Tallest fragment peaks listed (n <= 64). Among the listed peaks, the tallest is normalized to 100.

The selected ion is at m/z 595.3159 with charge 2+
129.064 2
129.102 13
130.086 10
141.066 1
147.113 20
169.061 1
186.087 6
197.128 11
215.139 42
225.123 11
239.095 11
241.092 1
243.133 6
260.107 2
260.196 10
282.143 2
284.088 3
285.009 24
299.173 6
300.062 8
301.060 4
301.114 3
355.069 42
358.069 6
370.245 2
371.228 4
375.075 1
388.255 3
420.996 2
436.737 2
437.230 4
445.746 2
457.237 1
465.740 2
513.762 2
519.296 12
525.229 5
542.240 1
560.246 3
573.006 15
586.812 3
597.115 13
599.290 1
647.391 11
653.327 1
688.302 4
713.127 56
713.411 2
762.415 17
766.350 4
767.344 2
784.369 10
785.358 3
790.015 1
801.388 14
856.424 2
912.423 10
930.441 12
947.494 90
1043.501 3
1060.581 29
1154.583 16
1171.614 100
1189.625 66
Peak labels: y1+ 147.113, y2+ 260.196, y3+ 388.255, y4+ 519.296, y5+ 647.391, y6+ 762.415, y7++ 445.746, y8+ 947.494, y9+ 1060.581, b2+ 243.133, b8+ 930.441, y1-H2O+ 129.102, y1-NH3+ 130.086, y3-H2O+ 370.245, y3-NH3+ 371.228, y7-H2O++ 436.737, y7-NH3++ 437.230, y8-NH3++ 465.740, b2-H2O+ 225.123, b3-H2O+ 282.143, b5-H2O+ 525.229, b6-H2O+ 653.327, b7-H2O+ 784.369, b7-NH3+ 785.358, b8-H2O+ 912.423, a2+ 215.139, parent+ 1189.625, GQ internal 186.087, MQ internal 260.107, LGQ internal 299.173, GQD internal 301.114
Best match: ELGQDKMQIK [confident]
Explained intensity: 53%; Backbone bonds with an ion: 9 of 9; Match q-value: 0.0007; Source protein: Merozoite surface protein 1 (MSP1, Q8I0U8); Protein positions: 1074-1083; Neutral mass: 1188.617 Da

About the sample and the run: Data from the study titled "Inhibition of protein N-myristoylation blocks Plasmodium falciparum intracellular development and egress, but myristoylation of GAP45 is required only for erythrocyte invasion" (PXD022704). Organism(s): Plasmodium falciparum 3D7. Sample conditions: strain: 3D7; material: schizont-stage parasites (saponin-lysed infected erythrocytes); treatment: vehicle (DMSO); time: 11 hours labelling, 34 to 45 hours post-invasion; medium: RPMI 1640 with Albumax II; extract: YnMyr-labelled proteins, neutravidin enriched. The proteins underwent trypsin digestion. Acquisition was done on Q Exactive.